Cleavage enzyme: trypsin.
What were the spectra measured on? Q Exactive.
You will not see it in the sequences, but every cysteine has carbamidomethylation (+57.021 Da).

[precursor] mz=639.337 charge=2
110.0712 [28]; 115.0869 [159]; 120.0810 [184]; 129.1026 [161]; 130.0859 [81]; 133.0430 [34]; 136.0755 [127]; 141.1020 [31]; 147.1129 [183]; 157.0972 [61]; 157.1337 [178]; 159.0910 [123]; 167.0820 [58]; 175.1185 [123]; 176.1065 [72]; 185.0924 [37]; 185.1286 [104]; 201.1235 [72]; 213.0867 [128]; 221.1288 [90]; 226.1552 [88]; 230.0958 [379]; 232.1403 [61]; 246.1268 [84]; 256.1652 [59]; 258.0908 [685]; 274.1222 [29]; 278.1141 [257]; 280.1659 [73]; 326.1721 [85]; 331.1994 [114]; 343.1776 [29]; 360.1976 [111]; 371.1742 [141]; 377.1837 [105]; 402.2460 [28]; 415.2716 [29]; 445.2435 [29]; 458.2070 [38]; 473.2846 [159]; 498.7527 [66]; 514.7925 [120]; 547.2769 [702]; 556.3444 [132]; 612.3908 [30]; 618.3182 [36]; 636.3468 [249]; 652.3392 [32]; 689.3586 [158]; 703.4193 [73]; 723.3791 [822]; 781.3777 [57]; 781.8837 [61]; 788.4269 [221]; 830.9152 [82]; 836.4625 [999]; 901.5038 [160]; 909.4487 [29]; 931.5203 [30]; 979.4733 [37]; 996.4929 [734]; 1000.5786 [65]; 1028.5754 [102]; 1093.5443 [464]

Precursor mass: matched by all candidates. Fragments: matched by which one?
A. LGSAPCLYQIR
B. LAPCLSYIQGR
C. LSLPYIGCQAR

Candidate B.

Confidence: confident, 99%
Marked peaks: y7+ = 836.46, y6+ = 723.38, y8+ = 996.49, y9++ = 547.28, internal PC = 258.09, y9+ = 1093.54, internal PC-CO = 230.10, y5+ = 636.35, a2+ = 157.13, y4+ = 473.28, internal PCL = 371.17, Imm-Y = 136.08, y1+ = 175.12, y3+ = 360.20, b2+ = 185.13, internal CL-CO = 246.13, internal LS = 201.12, y8++ = 498.75, y2+ = 232.14, internal PCLS = 458.21, y8-NH3+ = 979.47, Imm-C(cam) = 133.04, internal CL = 274.12